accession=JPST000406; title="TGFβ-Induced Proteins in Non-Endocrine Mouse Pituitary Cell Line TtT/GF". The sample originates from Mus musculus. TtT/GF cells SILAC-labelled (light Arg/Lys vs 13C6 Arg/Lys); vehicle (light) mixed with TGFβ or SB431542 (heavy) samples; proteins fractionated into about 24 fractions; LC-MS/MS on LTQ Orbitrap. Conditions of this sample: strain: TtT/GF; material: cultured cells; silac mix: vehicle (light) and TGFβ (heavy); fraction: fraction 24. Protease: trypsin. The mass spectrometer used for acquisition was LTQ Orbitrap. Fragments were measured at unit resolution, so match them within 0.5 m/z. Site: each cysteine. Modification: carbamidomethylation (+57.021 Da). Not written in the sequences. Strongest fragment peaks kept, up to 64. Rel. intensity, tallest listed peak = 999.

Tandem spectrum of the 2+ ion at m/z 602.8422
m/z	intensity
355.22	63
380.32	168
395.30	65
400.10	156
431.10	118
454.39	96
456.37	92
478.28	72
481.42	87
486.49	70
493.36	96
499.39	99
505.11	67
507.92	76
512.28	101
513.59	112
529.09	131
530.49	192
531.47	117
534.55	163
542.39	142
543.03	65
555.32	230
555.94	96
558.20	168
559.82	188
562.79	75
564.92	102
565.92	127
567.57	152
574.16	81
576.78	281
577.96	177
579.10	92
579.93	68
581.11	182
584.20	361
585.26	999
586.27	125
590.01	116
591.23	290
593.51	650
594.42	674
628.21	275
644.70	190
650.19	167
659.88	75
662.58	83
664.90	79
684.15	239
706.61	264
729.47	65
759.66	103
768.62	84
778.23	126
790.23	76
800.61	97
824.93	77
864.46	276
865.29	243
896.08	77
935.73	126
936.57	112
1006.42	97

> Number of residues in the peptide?
It has 13 residues.

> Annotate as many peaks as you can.
380.32 y4; 493.36 y5 +L; 706.61 y7 +VN; 864.46 y9 +SA; 935.73 y10 +A; 499.39 b6; 593.51 parent-H2O++

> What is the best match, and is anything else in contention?
TPAASAVNLAGAR(+6.02) (prob. 99%)

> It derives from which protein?
Serine/arginine repetitive matrix protein 2 (Srrm2, Q8BTI8), residues 2241 to 2253.

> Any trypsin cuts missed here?
No.

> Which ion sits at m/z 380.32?
The annotation at m/z 380.32 is y4, which stands for the last 4 residues (AGAR), charge 1+.

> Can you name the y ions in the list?
y4, y5, y7, y9 and y10.